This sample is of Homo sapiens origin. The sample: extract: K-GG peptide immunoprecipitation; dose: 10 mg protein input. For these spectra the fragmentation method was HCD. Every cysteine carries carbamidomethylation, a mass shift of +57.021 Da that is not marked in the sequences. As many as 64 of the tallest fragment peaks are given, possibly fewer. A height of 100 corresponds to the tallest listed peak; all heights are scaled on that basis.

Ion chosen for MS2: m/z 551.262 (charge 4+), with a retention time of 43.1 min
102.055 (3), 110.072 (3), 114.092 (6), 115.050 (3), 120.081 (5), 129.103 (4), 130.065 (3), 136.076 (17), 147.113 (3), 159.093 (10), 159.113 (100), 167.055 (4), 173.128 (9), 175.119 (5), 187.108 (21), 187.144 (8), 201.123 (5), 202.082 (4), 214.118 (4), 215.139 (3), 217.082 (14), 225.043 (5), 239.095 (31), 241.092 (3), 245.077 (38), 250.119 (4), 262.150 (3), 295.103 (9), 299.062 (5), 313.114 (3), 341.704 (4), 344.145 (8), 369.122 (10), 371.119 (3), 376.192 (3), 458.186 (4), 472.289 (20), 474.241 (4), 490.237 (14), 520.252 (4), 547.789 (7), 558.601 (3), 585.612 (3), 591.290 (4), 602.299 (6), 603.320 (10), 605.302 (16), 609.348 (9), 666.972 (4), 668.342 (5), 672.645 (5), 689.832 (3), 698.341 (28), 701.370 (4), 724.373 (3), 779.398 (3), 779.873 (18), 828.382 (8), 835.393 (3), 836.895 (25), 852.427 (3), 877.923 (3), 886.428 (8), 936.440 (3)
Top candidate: SVDEVNYWDKQ[Deamidated]DHPISRL
How sure: 0.90
Mods: deamidation on Q11
Molecular formula: C97H144N26O33
Calculated mass: 2201.0389 Da
Cleavages seen: 7 of 17
From protein: 2-oxoisovalerate dehydrogenase subunit alpha, mitochondrial (BCKDHA, P12694)
Residues: 347-364
Species: Homo sapiens
Observed mass: 2201.019 Da
Residues the ladder does not order: S1-V2, D3-E4, K10-L18
Peaks accounted for:
* 110.072 = imm. H
* 136.076 = imm. Y
* 159.113 = a_2
* 187.108 = b_2
* 520.252 = y_12+++
* 547.789 = y_9++
* 591.290 = y_14+++
* 605.302 = y_10++
* 672.645 = y_16+++
* 689.832 = y_11-NH3++
* 698.341 = y_11++
* 779.873 = y_12++
* 828.382 = y_13-NH3++
* 836.895 = y_13++
* 877.923 = y_14-NH3++
* 886.428 = y_14++